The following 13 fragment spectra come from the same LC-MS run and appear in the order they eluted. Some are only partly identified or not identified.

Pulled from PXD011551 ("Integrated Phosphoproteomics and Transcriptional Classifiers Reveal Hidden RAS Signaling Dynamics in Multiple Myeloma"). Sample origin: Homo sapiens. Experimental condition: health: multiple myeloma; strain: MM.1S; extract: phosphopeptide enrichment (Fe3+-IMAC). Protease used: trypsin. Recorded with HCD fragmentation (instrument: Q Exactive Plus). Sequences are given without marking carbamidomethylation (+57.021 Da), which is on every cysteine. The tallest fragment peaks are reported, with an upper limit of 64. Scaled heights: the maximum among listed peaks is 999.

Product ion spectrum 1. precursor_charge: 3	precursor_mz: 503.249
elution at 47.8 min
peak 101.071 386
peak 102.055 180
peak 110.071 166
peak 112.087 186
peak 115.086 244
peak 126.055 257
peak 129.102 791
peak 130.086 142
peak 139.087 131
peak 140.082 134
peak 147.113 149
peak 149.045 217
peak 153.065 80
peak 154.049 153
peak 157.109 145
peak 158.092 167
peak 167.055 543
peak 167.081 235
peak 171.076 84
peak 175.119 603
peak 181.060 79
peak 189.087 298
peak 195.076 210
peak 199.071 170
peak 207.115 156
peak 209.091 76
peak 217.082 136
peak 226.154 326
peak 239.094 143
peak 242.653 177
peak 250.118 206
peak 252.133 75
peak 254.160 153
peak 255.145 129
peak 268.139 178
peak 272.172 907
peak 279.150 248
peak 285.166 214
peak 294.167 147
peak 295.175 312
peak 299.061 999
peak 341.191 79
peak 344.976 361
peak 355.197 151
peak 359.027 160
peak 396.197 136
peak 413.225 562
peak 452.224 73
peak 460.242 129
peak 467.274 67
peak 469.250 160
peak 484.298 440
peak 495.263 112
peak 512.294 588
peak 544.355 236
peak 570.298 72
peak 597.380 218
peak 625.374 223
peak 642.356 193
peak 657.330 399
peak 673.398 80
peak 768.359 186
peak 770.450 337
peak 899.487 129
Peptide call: QRQVLQSTQS(+79.97)PR
Match confidence: high, 98%
Peak labels: 101.071 -> a1, 112.087 -> Imm-R-NH3, 157.109 -> y1-H2O, 158.092 -> y1-NH3, 175.119 -> y1, 207.115 -> b3²⁺, 254.160 -> y2-H2O, 255.145 -> y2-NH3, 268.139 -> b2-NH3, 272.172 -> y2, 285.166 -> b2, 341.191 -> y3-H3PO4, 396.197 -> b3-NH3, 413.225 -> b3, 469.250 -> y4-H3PO4, 484.298 -> a4, 495.263 -> b4-NH3, 512.294 -> b4, 570.298 -> y5-H3PO4, 597.380 -> a5, 625.374 -> b5, 657.330 -> y6-H3PO4

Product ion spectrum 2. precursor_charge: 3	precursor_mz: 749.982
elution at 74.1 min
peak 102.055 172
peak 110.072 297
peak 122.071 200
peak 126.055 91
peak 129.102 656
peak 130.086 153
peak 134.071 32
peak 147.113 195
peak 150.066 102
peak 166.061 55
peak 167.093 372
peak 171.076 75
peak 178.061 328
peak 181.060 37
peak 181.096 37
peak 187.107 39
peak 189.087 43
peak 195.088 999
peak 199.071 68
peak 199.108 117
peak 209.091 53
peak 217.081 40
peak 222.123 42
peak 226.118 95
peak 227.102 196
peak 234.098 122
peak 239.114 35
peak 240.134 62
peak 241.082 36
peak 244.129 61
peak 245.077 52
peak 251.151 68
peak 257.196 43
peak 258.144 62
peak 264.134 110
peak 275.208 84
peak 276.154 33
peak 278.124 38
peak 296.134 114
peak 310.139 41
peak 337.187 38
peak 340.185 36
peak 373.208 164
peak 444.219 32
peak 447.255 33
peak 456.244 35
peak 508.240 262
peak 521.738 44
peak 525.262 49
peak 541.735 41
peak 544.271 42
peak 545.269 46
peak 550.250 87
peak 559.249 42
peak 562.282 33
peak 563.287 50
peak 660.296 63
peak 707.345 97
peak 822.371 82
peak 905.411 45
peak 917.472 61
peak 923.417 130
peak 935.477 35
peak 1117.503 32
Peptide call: GHTDTEGRPPS(+79.97)PPPTST(+79.97)PEK
Match confidence: low, 50%
Competing matches: GHTDTEGRPPS(+79.97)PPPTS(+79.97)TPEK, very low, 20%; GHTDTEGRPPS(+79.97)PPPT(+79.97)STPEK, very low, 10%; another sequence or form, very low, 20%
Too few site-determining ions to place the modification firmly.
Peak labels for the leading candidate: 102.055 -> Imm-E, 110.072 -> Imm-H, 129.102 -> y1-H2O, 130.086 -> y1-NH3, 147.113 -> y1, 167.093 -> a2, 187.107 -> y3²⁺, 195.088 -> b2, 258.144 -> y2-H2O, 276.154 -> y2, 278.124 -> b3-H2O, 296.134 -> b3, 373.208 -> y3, 444.219 -> TEGR internal, 456.244 -> y4-H3PO4, 559.249 -> b11-H3PO4²⁺, 935.477 -> y9-H3PO4, 1117.503 -> b11-H3PO4

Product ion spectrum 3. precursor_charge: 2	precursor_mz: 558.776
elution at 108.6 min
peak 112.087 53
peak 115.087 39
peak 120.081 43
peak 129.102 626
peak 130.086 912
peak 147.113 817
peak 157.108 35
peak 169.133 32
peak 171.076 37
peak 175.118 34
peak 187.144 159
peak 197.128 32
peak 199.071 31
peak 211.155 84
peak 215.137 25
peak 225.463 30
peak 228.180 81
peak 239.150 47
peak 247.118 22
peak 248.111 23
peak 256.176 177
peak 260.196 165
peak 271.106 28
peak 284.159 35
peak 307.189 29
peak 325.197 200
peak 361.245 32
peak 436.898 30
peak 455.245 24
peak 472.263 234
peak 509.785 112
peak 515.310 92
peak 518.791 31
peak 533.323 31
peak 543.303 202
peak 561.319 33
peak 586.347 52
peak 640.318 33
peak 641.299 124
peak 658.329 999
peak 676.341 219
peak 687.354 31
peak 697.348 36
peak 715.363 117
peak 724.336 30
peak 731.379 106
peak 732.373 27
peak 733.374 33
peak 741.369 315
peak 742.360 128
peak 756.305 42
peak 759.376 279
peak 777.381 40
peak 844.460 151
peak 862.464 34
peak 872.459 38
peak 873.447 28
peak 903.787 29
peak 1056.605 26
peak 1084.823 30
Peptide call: RVS(+79.97)FADTIK
Match confidence: high, 99%
Peak labels: 112.087 -> Imm-R-NH3, 120.081 -> Imm-F, 129.102 -> y1-H2O, 130.086 -> y1-NH3, 147.113 -> y1, 187.144 -> TI-CO internal, 197.128 -> TI-H2O internal, 215.137 -> TI internal, 228.180 -> a2, 239.150 -> b2-NH3, 256.176 -> b2, 260.196 -> y2, 325.197 -> b3-H3PO4, 361.245 -> y3, 472.263 -> b4-H3PO4, 509.785 -> parent-H3PO4²⁺, 543.303 -> b5-H3PO4, 658.329 -> b6-H3PO4, 756.305 -> b6, 759.376 -> b7-H3PO4, 862.464 -> y8-H3PO4, 872.459 -> b8-H3PO4

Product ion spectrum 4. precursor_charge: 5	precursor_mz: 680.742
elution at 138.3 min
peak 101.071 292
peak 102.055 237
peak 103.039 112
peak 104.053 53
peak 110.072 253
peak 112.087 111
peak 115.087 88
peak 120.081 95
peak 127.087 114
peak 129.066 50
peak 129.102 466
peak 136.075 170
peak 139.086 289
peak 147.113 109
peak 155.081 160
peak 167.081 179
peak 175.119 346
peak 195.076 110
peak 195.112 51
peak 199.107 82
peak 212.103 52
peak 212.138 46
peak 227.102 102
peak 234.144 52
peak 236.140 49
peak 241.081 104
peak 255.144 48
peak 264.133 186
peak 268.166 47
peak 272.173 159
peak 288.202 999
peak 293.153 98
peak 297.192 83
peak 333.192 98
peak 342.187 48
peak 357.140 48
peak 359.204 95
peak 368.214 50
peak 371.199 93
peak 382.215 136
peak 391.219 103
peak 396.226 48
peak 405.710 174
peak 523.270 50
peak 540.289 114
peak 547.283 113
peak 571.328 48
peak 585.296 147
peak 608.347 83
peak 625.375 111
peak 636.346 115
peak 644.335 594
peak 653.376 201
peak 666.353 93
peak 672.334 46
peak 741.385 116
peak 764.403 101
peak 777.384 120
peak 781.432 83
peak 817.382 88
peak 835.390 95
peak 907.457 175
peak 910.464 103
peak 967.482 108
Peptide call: QGRPTLQEGPGLQQKPRPEAEPPS(+79.97)PPSGDLR
Match confidence: fairly high, 90%
Peak labels: 101.071 -> a1, 102.055 -> Imm-E, 112.087 -> Imm-R-NH3, 127.087 -> GP-CO internal, 155.081 -> GP internal, 175.119 -> y1, 195.112 -> PP internal, 199.107 -> PT internal, 212.103 -> GPG internal, 227.102 -> PE internal, 268.166 -> PGL internal, 288.202 -> y2, 342.187 -> b3, 357.140 -> PSGD internal, 371.199 -> y7²⁺, 382.215 -> b7-H2O²⁺, 391.219 -> b7²⁺, 396.226 -> PGLQ internal, 405.710 -> y8-H3PO4²⁺, 540.289 -> b5, 547.283 -> y5, 625.375 -> a6, 636.346 -> b6-NH3, 644.335 -> y6, 653.376 -> b6, 741.385 -> y7, 764.403 -> b7-NH3, 781.432 -> b7, 907.457 -> y9-H3PO4, 910.464 -> b8, 967.482 -> b9

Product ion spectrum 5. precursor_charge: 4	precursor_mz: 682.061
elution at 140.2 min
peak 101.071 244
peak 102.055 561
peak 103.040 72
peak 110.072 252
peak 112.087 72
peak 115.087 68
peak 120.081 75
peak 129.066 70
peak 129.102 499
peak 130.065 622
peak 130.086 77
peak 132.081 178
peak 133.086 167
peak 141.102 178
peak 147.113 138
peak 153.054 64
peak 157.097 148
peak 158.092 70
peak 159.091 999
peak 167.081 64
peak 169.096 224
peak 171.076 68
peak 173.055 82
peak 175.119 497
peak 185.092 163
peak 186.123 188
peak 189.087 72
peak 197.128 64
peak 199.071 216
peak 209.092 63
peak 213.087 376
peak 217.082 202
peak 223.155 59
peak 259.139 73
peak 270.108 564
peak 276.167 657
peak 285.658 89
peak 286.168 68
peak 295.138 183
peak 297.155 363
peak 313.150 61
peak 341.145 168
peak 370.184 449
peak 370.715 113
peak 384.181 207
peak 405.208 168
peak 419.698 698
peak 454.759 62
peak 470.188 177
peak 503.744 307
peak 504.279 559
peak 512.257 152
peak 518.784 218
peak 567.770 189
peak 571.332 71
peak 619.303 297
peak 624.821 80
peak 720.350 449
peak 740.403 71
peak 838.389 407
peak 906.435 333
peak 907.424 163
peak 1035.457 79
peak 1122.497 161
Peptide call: RRSS(+79.97)TVAPAQPDGAESEWTDVETR
Match confidence: low, 40%
Competing matches: RRS(+79.97)STVAPAQPDGAESEWTDVETR, very low, 35%; RRSST(+79.97)VAPAQPDGAESEWTDVETR, very low, 20%
Too few site-determining ions to place the modification firmly.
Peak labels for the leading candidate: 101.071 -> Imm-Q, 102.055 -> Imm-E, 112.087 -> Imm-R-NH3, 129.066 -> GA internal, 141.102 -> AP-CO internal, 158.092 -> y1-NH3, 159.091 -> Imm-W, 169.096 -> AP internal, 173.055 -> DG internal, 175.119 -> y1, 185.092 -> PD-CO internal, 189.087 -> ES-CO internal, 199.071 -> ES-H2O internal, 213.087 -> PD internal, 217.082 -> ES internal, 259.139 -> y2-NH3, 270.108 -> PDG internal, 276.167 -> y2, 285.658 -> b5-H3PO4²⁺, 297.155 -> PAQ internal, 341.145 -> QPD internal, 370.715 -> b7-H3PO4²⁺, 384.181 -> b6²⁺, 405.208 -> y3, 419.698 -> b7²⁺, 454.759 -> b9-H3PO4²⁺, 470.188 -> PDGAE internal, 503.744 -> b9²⁺, 504.279 -> y4, 518.784 -> b10-H3PO4²⁺, 567.770 -> b10²⁺, 619.303 -> y5, 624.821 -> b12-H3PO4²⁺, 720.350 -> y6, 740.403 -> b7-H3PO4, 838.389 -> b7, 906.435 -> y7, 1035.457 -> y8, 1122.497 -> y9

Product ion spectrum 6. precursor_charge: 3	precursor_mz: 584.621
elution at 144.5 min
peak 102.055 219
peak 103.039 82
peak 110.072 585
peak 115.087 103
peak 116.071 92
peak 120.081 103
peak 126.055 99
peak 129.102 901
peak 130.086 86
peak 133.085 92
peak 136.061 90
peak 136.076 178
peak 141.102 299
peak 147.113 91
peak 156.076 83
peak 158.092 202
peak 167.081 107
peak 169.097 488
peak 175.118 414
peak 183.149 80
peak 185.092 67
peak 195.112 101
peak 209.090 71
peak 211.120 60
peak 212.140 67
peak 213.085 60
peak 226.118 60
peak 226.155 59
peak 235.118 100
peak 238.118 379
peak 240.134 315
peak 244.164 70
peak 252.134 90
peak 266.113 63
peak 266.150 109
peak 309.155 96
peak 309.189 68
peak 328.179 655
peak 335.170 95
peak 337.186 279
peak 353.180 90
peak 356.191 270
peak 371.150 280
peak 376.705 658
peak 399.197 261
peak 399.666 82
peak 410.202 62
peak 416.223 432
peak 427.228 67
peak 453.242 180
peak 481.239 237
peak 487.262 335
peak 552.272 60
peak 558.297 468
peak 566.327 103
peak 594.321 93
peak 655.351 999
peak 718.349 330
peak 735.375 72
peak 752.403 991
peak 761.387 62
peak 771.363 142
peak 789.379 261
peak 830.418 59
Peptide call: APS(+79.97)APPGTGALPPAAPSGR
Match confidence: medium, 65%
Competing matches: APSAPPGT(+79.97)GALPPAAPSGR, very low, 30%
Too few site-determining ions to place the modification firmly.
Peak labels for the leading candidate: 141.102 -> a2, 158.092 -> y1-NH3, 167.081 -> PS-H2O internal, 169.097 -> b2, 175.118 -> y1, 185.092 -> PS internal, 195.112 -> PP internal, 238.118 -> b3-H3PO4, 240.134 -> PAA internal, 252.134 -> PPG internal, 266.150 -> APP internal, 309.155 -> b4-H3PO4, 328.179 -> y7²⁺, 337.186 -> PPAA internal, 353.180 -> PPGT internal, 376.705 -> y8²⁺, 399.197 -> y4-NH3, 410.202 -> PPGTG internal, 416.223 -> y4, 481.239 -> PPGTGA internal, 487.262 -> y5, 558.297 -> y6, 655.351 -> y7, 718.349 -> b9-H3PO4, 735.375 -> y8-NH3, 752.403 -> y8

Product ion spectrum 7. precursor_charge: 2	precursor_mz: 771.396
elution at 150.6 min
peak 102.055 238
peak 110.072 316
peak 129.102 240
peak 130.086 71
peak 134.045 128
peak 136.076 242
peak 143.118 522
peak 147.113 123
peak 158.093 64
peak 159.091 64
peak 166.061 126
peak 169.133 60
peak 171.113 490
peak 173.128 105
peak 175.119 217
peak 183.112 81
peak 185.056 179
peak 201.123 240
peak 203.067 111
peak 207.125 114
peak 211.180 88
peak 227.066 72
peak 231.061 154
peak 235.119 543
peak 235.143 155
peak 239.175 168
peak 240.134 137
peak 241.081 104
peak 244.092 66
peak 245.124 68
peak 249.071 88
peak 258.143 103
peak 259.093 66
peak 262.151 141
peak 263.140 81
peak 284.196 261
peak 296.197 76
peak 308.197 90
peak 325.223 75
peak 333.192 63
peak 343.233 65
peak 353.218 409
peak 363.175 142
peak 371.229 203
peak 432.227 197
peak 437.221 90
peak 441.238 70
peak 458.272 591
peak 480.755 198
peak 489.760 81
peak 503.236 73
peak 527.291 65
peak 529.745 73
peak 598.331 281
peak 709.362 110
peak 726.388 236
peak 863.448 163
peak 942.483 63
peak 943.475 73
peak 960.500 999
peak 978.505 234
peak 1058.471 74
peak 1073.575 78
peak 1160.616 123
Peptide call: GILSLPHQAS(+79.97)PVSR
Match confidence: high, 99%
Peak labels: 110.072 -> Imm-H, 143.118 -> a2, 158.093 -> y1-NH3, 171.113 -> b2, 173.128 -> LS-CO internal, 175.119 -> y1, 183.112 -> LS-H2O internal, 201.123 -> LS internal, 207.125 -> PH-CO internal, 235.119 -> PH internal, 245.124 -> y2-NH3, 262.151 -> y2, 284.196 -> b3, 343.233 -> a4, 353.218 -> b4-H2O, 363.175 -> PHQ internal, 371.229 -> b4, 432.227 -> y8-H3PO4²⁺, 458.272 -> y4, 480.755 -> y9-H3PO4²⁺, 527.291 -> y5-H3PO4, 529.745 -> y9²⁺, 598.331 -> y6-H3PO4, 726.388 -> y7-H3PO4, 863.448 -> y8-H3PO4, 960.500 -> y9-H3PO4, 1058.471 -> y9, 1073.575 -> y10-H3PO4, 1160.616 -> y11-H3PO4

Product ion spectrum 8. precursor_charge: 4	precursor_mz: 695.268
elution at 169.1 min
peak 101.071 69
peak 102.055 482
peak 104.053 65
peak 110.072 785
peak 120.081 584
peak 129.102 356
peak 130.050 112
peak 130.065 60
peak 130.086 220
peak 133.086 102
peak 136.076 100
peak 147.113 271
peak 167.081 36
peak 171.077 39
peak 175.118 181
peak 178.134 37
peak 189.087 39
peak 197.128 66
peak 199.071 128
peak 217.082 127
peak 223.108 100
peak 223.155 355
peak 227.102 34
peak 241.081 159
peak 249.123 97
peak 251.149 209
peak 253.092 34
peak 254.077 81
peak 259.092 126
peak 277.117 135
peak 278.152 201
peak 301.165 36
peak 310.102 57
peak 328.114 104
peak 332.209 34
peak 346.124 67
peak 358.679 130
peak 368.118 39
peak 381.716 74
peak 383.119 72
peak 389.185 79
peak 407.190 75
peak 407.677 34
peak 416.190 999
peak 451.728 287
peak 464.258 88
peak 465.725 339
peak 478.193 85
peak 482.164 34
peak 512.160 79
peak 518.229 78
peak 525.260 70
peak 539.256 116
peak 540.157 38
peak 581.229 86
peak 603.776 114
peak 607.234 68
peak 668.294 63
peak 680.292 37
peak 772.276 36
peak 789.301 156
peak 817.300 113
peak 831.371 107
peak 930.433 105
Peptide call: HIVNHDDVFEESEELS(+79.97)S(+79.97)DEEMK
Match confidence: low, 50%
Competing matches: HIVNHDDVFEES(+79.97)EELS(+79.97)SDEEMK, very low, 30%; HIVNHDDVFEES(+79.97)EELSS(+79.97)DEEMK, very low, 15%
Too few site-determining ions to place the modification firmly.
Peak labels for the leading candidate: 102.055 -> Imm-E, 104.053 -> Imm-M, 110.072 -> Imm-H, 120.081 -> Imm-F, 129.102 -> y1-H2O, 130.086 -> y1-NH3, 147.113 -> y1, 189.087 -> ES-CO internal, 199.071 -> ES-H2O internal, 217.082 -> ES internal, 223.155 -> a2, 241.081 -> EE-H2O internal, 249.123 -> FE-CO internal, 251.149 -> b2, 253.092 -> HD internal, 259.092 -> EE internal, 277.117 -> FE internal, 278.152 -> y2, 301.165 -> b5²⁺, 328.114 -> EES-H2O internal, 332.209 -> b3-H2O, 346.124 -> EES internal, 358.679 -> b6²⁺, 368.118 -> HDD internal, 389.185 -> y3-H2O, 407.190 -> y3, 407.677 -> b7-NH3²⁺, 416.190 -> b7²⁺, 464.258 -> b4, 465.725 -> b8²⁺, 482.164 -> NHDD internal, 518.229 -> y4-H2O, 539.256 -> b9²⁺, 603.776 -> b10²⁺, 668.294 -> b11²⁺, 772.276 -> y18³⁺, 831.371 -> b7, 930.433 -> b8

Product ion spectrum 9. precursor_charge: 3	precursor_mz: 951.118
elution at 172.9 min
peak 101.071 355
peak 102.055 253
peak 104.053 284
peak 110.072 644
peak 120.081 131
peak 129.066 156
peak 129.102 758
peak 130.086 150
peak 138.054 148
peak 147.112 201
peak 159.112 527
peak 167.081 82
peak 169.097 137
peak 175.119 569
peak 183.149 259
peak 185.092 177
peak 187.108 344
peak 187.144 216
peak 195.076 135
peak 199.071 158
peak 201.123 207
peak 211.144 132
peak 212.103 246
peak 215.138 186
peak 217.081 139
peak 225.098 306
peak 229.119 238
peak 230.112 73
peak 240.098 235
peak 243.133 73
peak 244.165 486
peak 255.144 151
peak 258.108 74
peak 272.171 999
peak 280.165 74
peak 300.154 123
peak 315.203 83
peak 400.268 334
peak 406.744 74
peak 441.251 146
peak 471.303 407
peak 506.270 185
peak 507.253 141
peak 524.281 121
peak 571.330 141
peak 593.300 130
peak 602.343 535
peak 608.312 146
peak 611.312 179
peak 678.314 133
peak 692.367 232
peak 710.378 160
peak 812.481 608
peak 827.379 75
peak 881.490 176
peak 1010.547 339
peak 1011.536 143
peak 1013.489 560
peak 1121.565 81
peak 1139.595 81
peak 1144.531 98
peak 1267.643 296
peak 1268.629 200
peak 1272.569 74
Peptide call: SVISHSVTSDMQTIEQES(+79.97)PIMAKPR
Match confidence: high, 98%
Peak labels: 101.071 -> Imm-Q, 102.055 -> Imm-E, 104.053 -> Imm-M, 110.072 -> Imm-H, 159.112 -> a2, 169.097 -> b2-H2O, 175.119 -> y1, 183.149 -> PI-CO internal, 187.108 -> b2, 187.144 -> TI-CO internal, 201.123 -> IS internal, 211.144 -> PI internal, 212.103 -> QT-H2O internal, 215.138 -> TI internal, 225.098 -> SH internal, 230.112 -> QT internal, 240.098 -> EQ-H2O internal, 243.133 -> IE internal, 255.144 -> y2-NH3, 258.108 -> EQ internal, 272.171 -> y2, 400.268 -> y3, 406.744 -> y7²⁺, 441.251 -> y8-H3PO4²⁺, 471.303 -> y4, 506.270 -> b5-H2O, 507.253 -> b10²⁺, 524.281 -> b5, 593.300 -> b6-H2O, 602.343 -> y5, 611.312 -> b6, 678.314 -> b13-H2O²⁺, 692.367 -> b7-H2O, 710.378 -> b7, 812.481 -> y7, 1010.547 -> y9-H3PO4, 1013.489 -> b10, 1144.531 -> b11, 1267.643 -> y11-H3PO4

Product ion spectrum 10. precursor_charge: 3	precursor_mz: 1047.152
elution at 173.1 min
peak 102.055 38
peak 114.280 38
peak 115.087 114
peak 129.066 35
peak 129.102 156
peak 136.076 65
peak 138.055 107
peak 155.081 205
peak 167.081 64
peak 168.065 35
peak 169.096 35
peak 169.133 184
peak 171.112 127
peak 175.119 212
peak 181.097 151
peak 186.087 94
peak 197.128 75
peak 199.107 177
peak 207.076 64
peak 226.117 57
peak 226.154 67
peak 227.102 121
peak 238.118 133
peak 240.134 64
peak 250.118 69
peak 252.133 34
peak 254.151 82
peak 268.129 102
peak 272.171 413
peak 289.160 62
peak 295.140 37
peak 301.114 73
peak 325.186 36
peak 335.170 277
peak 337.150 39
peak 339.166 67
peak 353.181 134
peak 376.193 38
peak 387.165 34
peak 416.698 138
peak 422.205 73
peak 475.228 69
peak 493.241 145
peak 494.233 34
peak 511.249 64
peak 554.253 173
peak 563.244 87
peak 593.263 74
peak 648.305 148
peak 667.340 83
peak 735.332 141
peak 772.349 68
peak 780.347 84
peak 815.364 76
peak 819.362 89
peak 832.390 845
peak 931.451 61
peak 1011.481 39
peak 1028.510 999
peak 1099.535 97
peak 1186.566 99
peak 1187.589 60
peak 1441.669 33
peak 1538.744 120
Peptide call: GQASS(+79.97)PTPEPGVGAGDLPGPTSAPVPSGSQSGGR
Match confidence: low, 55%
Competing matches: GQASSPT(+79.97)PEPGVGAGDLPGPTSAPVPSGSQSGGR, very low, 20%; GQAS(+79.97)SPTPEPGVGAGDLPGPTSAPVPSGSQSGGR, very low, 15%
Too few site-determining ions to place the modification firmly.
Peak labels for the leading candidate: 102.055 -> Imm-E, 129.066 -> GA internal, 155.081 -> PG internal, 169.096 -> AP internal, 169.133 -> PV-CO internal, 171.112 -> PT-CO internal, 175.119 -> y1, 181.097 -> PT-H2O internal, 186.087 -> b2, 197.128 -> PV internal, 199.107 -> PT internal, 227.102 -> PE internal, 252.133 -> PGP internal, 254.151 -> PGV internal, 289.160 -> y3, 301.114 -> GAGD internal, 353.181 -> PGPT internal, 376.193 -> y4, 416.698 -> y9²⁺, 511.249 -> PGPTSA internal, 648.305 -> y7, 735.332 -> y8, 815.364 -> y9-NH3, 832.390 -> y9, 931.451 -> y10, 1011.481 -> y11-NH3, 1028.510 -> y11, 1099.535 -> y12, 1186.566 -> y13, 1538.744 -> y17

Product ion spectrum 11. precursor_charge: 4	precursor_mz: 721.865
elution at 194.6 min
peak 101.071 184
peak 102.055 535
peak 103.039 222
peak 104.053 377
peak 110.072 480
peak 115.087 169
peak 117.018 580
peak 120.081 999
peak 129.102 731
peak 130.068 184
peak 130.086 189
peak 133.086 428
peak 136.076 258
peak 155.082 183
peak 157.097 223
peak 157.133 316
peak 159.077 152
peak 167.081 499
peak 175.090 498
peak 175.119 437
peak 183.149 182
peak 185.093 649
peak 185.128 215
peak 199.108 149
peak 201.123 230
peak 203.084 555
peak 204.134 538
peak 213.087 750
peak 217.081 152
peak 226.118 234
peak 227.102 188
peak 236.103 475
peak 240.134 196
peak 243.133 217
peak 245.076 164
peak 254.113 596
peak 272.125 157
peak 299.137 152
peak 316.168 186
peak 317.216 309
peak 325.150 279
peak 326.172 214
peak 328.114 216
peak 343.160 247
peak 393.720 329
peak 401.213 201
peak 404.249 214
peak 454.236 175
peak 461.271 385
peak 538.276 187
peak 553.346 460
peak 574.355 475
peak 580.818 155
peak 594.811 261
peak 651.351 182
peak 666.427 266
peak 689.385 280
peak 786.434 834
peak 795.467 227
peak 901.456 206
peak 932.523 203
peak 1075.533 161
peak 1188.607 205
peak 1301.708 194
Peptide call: KKYDLES(+79.97)ASAILPSSAIEDPDLGSLGK
Match confidence: low, 50%
Competing matches: KKYDLESAS(+79.97)AILPSSAIEDPDLGSLGK, very low, 35%
Too few site-determining ions to place the modification firmly.
Peak labels for the leading candidate: 102.055 -> Imm-E, 129.102 -> b2²⁺, 130.086 -> y1-NH3, 136.076 -> Imm-Y, 204.134 -> y2, 254.113 -> PSS-H2O internal, 272.125 -> PSS internal, 317.216 -> y3, 326.172 -> PDL internal, 328.114 -> DPD internal, 343.160 -> PSSA internal, 393.720 -> y8²⁺, 404.249 -> y4, 461.271 -> y5, 538.276 -> b10-H3PO4²⁺, 574.355 -> y6, 594.811 -> b11-H3PO4²⁺, 651.351 -> b12-H3PO4²⁺, 689.385 -> y7, 786.434 -> y8, 901.456 -> y9, 1075.533 -> b10-H3PO4, 1301.708 -> b12-H3PO4

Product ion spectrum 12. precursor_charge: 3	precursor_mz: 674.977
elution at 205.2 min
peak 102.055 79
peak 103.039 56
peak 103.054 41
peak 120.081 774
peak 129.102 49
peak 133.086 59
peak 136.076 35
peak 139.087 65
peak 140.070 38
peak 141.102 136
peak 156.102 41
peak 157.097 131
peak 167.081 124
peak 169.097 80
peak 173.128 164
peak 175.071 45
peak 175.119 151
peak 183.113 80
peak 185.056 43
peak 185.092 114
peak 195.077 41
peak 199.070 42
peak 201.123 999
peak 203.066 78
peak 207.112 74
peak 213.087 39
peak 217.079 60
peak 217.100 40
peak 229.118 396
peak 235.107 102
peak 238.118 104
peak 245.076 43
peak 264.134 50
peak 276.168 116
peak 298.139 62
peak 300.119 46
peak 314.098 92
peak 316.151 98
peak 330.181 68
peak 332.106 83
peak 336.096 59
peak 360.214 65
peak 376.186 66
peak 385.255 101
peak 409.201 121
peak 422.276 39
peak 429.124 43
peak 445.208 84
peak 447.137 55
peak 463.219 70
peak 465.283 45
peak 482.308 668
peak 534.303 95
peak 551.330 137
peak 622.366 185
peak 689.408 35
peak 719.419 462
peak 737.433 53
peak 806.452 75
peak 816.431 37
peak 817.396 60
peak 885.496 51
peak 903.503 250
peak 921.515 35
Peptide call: DLFSLDSEDPSPAS(+79.97)PPLR
Match confidence: high, 99%
Peak labels: 102.055 -> Imm-E, 120.081 -> Imm-F, 141.102 -> PA-CO internal, 157.097 -> PS-CO internal, 167.081 -> PS-H2O internal, 169.097 -> PA internal, 175.071 -> DS-CO internal, 175.119 -> y1, 185.056 -> DS-H2O internal, 185.092 -> PS internal, 201.123 -> a2, 203.066 -> DS internal, 207.112 -> FS-CO internal, 213.087 -> DP internal, 229.118 -> b2, 235.107 -> FS internal, 245.076 -> ED internal, 276.168 -> y5-H3PO4²⁺, 300.119 -> DPS internal, 314.098 -> DSE-H2O internal, 316.151 -> y5-H2O²⁺, 332.106 -> DSE internal, 336.096 -> PAS(+79.97) internal, 360.214 -> y7-H3PO4²⁺, 376.186 -> b3, 385.255 -> y3, 409.201 -> y7²⁺, 445.208 -> b4-H2O, 447.137 -> DSED internal, 463.219 -> b4, 465.283 -> y4-NH3, 482.308 -> y4, 551.330 -> y5-H3PO4, 622.366 -> y6-H3PO4, 719.419 -> y7-H3PO4, 806.452 -> y8-H3PO4, 817.396 -> y7, 903.503 -> y9-H3PO4

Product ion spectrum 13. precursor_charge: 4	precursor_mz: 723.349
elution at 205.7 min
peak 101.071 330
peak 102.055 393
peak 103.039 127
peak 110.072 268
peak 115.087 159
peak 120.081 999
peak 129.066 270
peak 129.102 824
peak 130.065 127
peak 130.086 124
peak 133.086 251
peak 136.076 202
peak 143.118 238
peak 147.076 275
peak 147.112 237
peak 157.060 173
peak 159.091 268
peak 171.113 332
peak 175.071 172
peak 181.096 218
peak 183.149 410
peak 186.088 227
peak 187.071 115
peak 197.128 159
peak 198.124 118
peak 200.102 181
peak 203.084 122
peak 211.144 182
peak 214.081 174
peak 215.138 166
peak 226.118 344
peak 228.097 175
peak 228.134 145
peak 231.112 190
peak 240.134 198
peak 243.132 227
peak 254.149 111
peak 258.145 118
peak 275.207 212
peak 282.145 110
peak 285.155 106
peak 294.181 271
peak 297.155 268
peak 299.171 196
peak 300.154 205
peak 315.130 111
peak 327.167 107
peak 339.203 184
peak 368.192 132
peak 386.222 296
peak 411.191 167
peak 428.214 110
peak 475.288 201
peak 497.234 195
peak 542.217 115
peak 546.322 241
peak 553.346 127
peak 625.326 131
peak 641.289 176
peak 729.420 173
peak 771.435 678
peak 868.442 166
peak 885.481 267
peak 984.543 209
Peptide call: SSGTASS(+79.97)VAFT(+79.97)PLQGLEIVNPQAAEKK
Match confidence: very low, 25%
Competing matches: SSGTAS(+79.97)SVAFT(+79.97)PLQGLEIVNPQAAEKK, very low, 20%; SS(+79.97)GTASSVAFT(+79.97)PLQGLEIVNPQAAEKK, very low, 10%; S(+79.97)SGTASSVAFT(+79.97)PLQGLEIVNPQAAEKK, very low, 5%; another sequence or form, low, 40%
Too few site-determining ions to place the modification firmly.
Peak labels for the leading candidate: 101.071 -> Imm-Q, 102.055 -> Imm-E, 120.081 -> Imm-F, 129.102 -> y1-H2O, 130.086 -> y1-NH3, 147.076 -> a2, 147.112 -> y1, 157.060 -> b2-H2O, 175.071 -> b2, 214.081 -> b3-H2O, 275.207 -> y2, 282.145 -> GLE-H2O internal, 297.155 -> PQA internal, 299.171 -> LQG internal, 300.154 -> GLE internal, 315.130 -> b4-H2O, 339.203 -> PLQ internal, 368.192 -> PQAA internal, 386.222 -> y7²⁺, 428.214 -> QGLE internal, 475.288 -> y4, 497.234 -> PQAAE internal, 546.322 -> y5, 625.326 -> PQAAEK internal, 771.435 -> y7, 885.481 -> y8, 984.543 -> y9